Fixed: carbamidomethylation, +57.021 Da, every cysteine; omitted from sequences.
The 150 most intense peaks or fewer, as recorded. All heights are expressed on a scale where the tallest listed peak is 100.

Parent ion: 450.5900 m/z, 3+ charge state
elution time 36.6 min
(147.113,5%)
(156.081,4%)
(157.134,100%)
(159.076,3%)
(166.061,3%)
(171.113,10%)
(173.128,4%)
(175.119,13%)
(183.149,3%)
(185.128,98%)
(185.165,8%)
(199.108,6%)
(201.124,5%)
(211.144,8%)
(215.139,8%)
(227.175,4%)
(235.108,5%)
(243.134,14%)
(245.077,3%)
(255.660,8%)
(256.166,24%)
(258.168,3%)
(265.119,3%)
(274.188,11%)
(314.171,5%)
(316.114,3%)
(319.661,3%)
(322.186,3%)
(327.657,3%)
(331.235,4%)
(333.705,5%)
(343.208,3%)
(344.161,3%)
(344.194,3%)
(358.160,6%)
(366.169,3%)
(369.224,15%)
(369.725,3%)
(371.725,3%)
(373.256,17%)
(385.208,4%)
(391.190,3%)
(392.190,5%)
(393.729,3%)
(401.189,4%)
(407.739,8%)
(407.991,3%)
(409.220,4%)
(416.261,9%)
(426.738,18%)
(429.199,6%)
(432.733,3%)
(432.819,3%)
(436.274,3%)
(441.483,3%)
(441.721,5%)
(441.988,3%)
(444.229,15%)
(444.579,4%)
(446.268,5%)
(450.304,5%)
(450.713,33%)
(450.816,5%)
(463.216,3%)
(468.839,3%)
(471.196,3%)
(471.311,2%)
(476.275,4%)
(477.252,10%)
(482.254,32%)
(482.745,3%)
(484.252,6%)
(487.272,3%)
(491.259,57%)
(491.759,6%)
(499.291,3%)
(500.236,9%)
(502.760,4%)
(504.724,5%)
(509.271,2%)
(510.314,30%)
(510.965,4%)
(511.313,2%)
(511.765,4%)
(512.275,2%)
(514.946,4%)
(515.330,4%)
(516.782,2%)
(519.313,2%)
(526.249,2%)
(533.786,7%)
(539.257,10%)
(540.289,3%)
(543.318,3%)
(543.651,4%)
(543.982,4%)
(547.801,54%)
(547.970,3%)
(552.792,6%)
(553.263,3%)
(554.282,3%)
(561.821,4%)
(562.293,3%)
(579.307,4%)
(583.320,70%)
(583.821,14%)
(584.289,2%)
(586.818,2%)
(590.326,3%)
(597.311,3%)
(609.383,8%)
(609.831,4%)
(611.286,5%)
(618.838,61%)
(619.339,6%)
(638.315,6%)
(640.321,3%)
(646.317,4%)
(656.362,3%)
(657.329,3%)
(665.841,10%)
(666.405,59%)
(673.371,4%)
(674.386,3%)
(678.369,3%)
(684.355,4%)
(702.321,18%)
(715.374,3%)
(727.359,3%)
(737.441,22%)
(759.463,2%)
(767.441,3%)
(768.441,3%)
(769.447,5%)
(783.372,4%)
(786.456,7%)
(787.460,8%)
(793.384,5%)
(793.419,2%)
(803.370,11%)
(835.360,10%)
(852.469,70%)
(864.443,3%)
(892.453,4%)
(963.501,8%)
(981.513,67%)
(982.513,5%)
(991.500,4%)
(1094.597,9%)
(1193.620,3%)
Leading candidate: IAALEDAGVHVVR (prob. 99%)
Modified residues: none | Chemical formula: C59H100N18O18 | Intensity explained: 65% | Backbone bonds with an ion: 12 of 12 | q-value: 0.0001 | Protein match: Succinate--CoA ligase [ADP-forming] subunit alpha, mitochondrial (SCSA, A0A125YS60) | Protein positions: 302-314 | Precursor neutral mass: 1348.748 Da | Residues the ladder does not order: none
Interpreted peaks:
ion	m/z
y1+ +R	175.119
y2+ +V	274.188
y3+ +V	373.256
y4+ +H	510.314
y4++	255.660
y5+ +V	609.383
y6+ +G	666.405
y6++	333.705
y7+ +A	737.441
y7++	369.224
y8+ +D	852.469
y8++	426.738
y9+ +E	981.513
y9++	491.259
y10+ +L	1094.597
y10++	547.801
y11++ +A	583.320
y12++ +A	618.838
b2+ +IA	185.128
b3+ +A	256.166
b7+	684.355
y9-H2O+	963.501
y9-H2O++	482.254
y9-NH3++	482.745
y12-H2O++	609.831
a2+	157.134
a7+	656.362
LE-CO internal	215.139
LE internal	243.134
ED internal	245.077
ALE internal	314.171
EDA internal	316.114
LED internal	358.160
AALE internal	385.208
ALED internal	429.199
y7++ M+1	369.725
y9++ M+1	491.759
y4+ M+1	511.313
y11++ M+1	583.821
y12++ M+1	619.339
y9+ M+1	982.513

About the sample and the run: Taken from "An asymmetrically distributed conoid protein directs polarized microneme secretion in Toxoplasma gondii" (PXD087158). The sample analysed here came from Toxoplasma gondii ME49. Proximity-labelling proteomics in Toxoplasma gondii to map protein neighbourhoods of the inner conoid. CF5-TurboID samples were compared with cytosolic TurboID controls, and N- and C-terminal ICAT TurboID fusions were compared with matching controls, with two to three biological replicates each. Biotinylated proteins enriched on streptavidin magnetic beads, separated by SDS-PAGE, in-gel reduced, alkylated and trypsin-digested; peptides analysed by LC-MS/MS on Orbitrap Astral and Orbitrap Eclipse. The sample: extract: streptavidin enrichment of biotinylated proteins, in-gel tryptic digest. The protease used was trypsin.